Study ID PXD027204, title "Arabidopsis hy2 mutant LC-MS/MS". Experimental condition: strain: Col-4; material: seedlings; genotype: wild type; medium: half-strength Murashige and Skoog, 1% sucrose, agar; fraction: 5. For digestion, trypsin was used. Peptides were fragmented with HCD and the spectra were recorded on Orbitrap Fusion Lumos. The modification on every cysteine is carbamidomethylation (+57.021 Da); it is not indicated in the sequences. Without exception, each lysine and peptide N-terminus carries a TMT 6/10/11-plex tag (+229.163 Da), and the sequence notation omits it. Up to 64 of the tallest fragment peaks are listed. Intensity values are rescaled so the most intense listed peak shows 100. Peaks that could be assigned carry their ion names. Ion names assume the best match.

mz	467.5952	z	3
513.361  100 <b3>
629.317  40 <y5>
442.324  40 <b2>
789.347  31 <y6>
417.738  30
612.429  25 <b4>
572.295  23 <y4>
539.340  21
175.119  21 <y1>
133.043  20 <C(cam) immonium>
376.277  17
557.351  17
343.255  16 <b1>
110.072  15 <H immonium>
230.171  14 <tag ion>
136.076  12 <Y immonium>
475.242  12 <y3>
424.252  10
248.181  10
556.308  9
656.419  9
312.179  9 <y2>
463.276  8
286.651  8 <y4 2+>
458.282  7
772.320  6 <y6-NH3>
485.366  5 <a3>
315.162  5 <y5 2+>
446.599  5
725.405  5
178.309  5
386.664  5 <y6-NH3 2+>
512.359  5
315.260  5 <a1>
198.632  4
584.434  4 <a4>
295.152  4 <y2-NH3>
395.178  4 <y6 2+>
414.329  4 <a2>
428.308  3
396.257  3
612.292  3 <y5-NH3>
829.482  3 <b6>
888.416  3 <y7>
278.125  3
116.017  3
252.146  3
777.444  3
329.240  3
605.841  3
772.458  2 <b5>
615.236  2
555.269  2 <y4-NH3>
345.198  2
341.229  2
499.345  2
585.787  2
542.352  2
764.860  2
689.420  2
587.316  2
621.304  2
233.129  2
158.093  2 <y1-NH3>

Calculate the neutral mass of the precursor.
The neutral mass is 1399.764 Da, from (m/z − 1.00728) × 3.

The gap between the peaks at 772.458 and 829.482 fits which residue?
It works out to 57.024, which fits glycine (G) (residue mass 57.021).

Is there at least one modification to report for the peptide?
Modifications to report: none.

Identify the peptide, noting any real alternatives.
#1 LVAVCGPYHR (prob. 99%)